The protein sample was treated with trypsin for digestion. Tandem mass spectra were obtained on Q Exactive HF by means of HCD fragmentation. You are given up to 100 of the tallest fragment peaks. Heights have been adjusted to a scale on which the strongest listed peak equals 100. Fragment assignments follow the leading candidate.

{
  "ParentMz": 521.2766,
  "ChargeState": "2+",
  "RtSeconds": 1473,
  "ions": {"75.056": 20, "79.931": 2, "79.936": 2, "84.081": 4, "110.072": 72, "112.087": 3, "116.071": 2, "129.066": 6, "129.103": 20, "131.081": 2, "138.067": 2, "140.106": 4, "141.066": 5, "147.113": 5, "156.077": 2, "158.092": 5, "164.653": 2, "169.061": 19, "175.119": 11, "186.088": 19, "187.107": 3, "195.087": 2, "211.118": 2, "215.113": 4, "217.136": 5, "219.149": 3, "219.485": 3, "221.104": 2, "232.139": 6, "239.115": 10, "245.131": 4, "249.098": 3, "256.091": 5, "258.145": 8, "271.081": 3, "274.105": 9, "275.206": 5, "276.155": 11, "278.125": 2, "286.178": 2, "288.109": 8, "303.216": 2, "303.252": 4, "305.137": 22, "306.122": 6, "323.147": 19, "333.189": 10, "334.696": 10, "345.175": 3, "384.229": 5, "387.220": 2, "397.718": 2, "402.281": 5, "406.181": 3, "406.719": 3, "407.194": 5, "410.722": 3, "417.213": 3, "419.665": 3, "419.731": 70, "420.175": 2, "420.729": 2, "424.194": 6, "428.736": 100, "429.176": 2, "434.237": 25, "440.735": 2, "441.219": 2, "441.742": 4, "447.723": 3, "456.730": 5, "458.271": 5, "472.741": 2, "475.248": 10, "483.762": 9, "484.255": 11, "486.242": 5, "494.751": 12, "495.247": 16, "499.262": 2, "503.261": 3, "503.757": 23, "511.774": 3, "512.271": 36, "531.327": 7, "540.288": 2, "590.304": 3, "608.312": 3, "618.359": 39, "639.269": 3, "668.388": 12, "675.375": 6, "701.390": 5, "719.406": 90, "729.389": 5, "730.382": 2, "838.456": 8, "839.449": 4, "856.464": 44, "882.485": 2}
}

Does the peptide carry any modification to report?
Yes. What should be reported: propionylation on K5.

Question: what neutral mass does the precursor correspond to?
1040.539 Da, i.e. (m/z − 1.00728) × 2.

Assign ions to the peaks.
m/z 175.119: y1 +R
m/z 232.139: y2 +G
m/z 333.189: y3 +T
m/z 434.237: y4 +T
m/z 618.359: y5 +K(prop)
m/z 719.406: y6 +T
m/z 856.464: y7 +H
m/z 428.736: y7^2+
m/z 186.088: b2 +GQ
m/z 323.147: b3 +H
m/z 424.194: b4 +T
m/z 608.312: b5 +K(prop)
m/z 215.113: y2-NH3
m/z 417.213: y4-NH3
m/z 701.390: y6-H2O
m/z 838.456: y7-H2O
m/z 419.731: y7-H2O^2+
m/z 483.762: y8-H2O^2+
m/z 484.255: y8-NH3^2+
m/z 169.061: b2-NH3
m/z 305.137: b3-H2O
m/z 306.122: b3-NH3
m/z 406.181: b4-H2O
m/z 590.304: b5-H2O
m/z 158.092: a2
m/z 512.271: prec-H2O^2+
m/z 211.118: int. HT-CO
m/z 221.104: int. HT-H2O
m/z 239.115: int. HT
m/z 286.178: int. TK(prop)
m/z 110.072: immonium H
m/z 112.087: immonium R-NH3

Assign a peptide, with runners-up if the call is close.
GQHTK(prop)TTGR 0.90

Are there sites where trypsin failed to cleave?
Missed cleavages: none.

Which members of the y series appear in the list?
y1, y2, y3, y4, y5, y6 and y7.

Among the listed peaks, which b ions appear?
b2, b3, b4 and b5.

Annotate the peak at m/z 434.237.
Assignment for m/z 434.237: y4, i.e. the last 4 residues (TTGR), charge 1+.